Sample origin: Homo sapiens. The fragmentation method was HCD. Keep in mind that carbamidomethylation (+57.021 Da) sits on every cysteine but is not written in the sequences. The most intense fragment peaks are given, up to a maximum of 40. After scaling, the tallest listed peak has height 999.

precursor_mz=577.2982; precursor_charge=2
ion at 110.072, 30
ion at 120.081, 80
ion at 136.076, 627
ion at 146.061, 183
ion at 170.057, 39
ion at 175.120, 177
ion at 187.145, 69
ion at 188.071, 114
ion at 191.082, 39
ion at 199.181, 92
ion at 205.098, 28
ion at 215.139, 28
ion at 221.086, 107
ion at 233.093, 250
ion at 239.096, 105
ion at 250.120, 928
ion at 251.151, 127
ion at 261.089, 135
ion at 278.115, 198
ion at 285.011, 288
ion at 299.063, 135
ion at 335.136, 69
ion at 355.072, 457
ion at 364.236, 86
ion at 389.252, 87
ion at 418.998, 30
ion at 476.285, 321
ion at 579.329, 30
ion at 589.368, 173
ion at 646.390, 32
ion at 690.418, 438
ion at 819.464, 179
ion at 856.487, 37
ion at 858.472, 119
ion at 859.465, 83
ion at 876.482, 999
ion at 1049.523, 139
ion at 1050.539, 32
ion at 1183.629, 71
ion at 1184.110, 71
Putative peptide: NYGETLSTLR
Posterior probability: 0.99
PTMs: none
Elemental formula: C49H80N14O18
Calculated mass: 1152.5775 Da
Mass error: +3.8 ppm
Matched intensity: 63%
Measured neutral mass: 1152.582 Da
Order not fixed by the main ion series: N1-Y2, T8-L9
What each peak is: 136.076: imm Y, 175.120: y1, 187.145: internal TL-CO, 215.139: internal TL, 250.120: a2, 261.089: b2-NH3, 278.115: b2, 335.136: b3, 389.252: y3, 476.285: y4, 589.368: y5, 690.418: y6, 819.464: y7, 858.472: y8-H2O, 876.482: y8